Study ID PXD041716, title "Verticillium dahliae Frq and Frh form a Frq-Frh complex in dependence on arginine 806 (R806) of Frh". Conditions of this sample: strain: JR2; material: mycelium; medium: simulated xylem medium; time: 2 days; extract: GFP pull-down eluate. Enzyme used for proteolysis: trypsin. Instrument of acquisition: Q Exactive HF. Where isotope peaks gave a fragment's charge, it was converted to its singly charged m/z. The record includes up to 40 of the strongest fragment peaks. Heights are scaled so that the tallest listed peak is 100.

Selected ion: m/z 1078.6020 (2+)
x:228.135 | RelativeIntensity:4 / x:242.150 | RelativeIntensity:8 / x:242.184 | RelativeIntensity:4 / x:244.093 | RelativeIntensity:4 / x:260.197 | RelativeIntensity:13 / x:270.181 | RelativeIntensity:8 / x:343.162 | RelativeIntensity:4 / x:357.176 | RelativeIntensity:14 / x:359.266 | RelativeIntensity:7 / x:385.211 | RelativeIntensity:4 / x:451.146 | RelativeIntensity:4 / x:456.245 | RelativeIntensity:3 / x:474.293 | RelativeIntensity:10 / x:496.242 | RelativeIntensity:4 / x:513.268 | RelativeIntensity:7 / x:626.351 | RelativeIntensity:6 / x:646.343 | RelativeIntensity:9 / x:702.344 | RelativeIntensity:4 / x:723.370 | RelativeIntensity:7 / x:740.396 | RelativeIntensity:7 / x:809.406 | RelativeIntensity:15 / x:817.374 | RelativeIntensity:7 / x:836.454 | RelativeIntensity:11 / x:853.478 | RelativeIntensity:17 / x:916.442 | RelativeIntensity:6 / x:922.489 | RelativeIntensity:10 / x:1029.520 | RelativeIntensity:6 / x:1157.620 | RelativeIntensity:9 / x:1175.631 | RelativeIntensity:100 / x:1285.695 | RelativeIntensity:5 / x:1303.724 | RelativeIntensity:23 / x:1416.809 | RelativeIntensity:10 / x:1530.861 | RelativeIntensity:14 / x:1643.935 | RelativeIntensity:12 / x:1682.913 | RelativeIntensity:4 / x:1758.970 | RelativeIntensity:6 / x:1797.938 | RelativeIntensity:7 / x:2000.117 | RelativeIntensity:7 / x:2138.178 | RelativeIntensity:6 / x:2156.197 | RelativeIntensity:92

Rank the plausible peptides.
GVLQDLNLKPGVIYGDDVLK
Match probability: 0.99

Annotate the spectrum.
228.135 LN internal; 242.150 LQ internal; 242.184 a3; 244.093 QD internal; 260.197 y2; 270.181 b3; 343.162 DLN internal; 357.176 LQD internal; 359.266 y3; 451.146 YGDD internal; 456.245 VLQD internal; 474.293 y4; 496.242 b5-17; 513.268 b5; 626.351 b6; 646.343 y6; 723.370 b7-17; 740.396 b7; 809.406 y7; 836.454 b8-17; 853.478 b8; 922.489 y8; 1157.620 y11-18; 1175.631 y11; 1303.724 y12; 1416.809 y13; 1530.861 y14; 1643.935 y15; 1682.913 b16; 1758.970 y16; 1797.938 b17; 2000.117 y18; 2156.197 p

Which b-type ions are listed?
b3, b5, b6, b7, b8, b16 and b17.

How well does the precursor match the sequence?
The m/z calculates to 1078.6017, so the error is +0.3 ppm.